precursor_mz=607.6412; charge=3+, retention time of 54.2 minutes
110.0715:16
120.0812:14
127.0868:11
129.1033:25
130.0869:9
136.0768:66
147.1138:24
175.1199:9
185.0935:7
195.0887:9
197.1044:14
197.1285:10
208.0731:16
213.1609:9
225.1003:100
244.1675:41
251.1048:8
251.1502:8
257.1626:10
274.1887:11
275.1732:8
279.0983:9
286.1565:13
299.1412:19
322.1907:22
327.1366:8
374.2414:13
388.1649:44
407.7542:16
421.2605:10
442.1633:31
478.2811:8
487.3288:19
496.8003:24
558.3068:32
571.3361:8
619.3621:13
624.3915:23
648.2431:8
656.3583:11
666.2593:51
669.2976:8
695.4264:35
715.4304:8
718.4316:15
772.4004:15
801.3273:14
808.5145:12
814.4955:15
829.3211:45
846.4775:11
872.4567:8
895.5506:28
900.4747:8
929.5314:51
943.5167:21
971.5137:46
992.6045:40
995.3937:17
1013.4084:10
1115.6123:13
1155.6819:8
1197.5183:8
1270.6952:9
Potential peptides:
1. SHYYDYPSIAHLVQK	0.99
Mods: none | Error: +6.8 ppm | Explained intensity: 69% | Backbone bonds with an ion: 13 of 14 | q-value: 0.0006 | Protein: Integrin beta-1 (ITGB1, P05556) | Taxon: Homo sapiens | Specificity: one end was not made by the enzyme
What each peak is:
110.0715:16 imm H
120.0812:14 ?
127.0868:11 ?
129.1033:25 y1-H2O
130.0869:9 y1-NH3
136.0768:66 imm Y
147.1138:24 y1
175.1199:9 ?
185.0935:7 internal PS
195.0887:9 ?
197.1044:14 a2
197.1285:10 ?
208.0731:16 ?
213.1609:9 internal LV
225.1003:100 b2
244.1675:41 y4++
251.1048:8 internal YD-CO
251.1502:8 internal HL
257.1626:10 y2-H2O
274.1887:11 ?
275.1732:8 y2
279.0983:9 internal YD
286.1565:13 ?
299.1412:19 internal YY-CO
322.1907:22 internal IAH
327.1366:8 internal YY
374.2414:13 y3
388.1649:44 b3
407.7542:16 ?
421.2605:10 internal AHLV
442.1633:31 internal YYD
478.2811:8 internal HLVQ
487.3288:19 y4
496.8003:24 y9++
558.3068:32 ?
571.3361:8 ?
619.3621:13 internal PSIAHL
624.3915:23 y5
648.2431:8 b5-H2O
656.3583:11 ?
666.2593:51 b5
669.2976:8 ?
695.4264:35 y6
715.4304:8 ?
718.4316:15 ?
772.4004:15 ?
801.3273:14 a6
808.5145:12 y7
814.4955:15 ?
829.3211:45 b6
846.4775:11 ?
872.4567:8 ?
895.5506:28 y8
900.4747:8 ?
929.5314:51 ?
943.5167:21 ?
971.5137:46 ?
992.6045:40 y9
995.3937:17 b8-H2O
1013.4084:10 b8
1115.6123:13 ?
1155.6819:8 ?
1197.5183:8 b10
1270.6952:9 y11

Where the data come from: Organism(s): Homo sapiens. Experimental condition: strain: RKO; material: cell lysate; health: colorectal cancer; treatment: vehicle (DMSO). The digestion used trypsin. The fragmentation method was HCD, and the measurements were made on Orbitrap Fusion Lumos.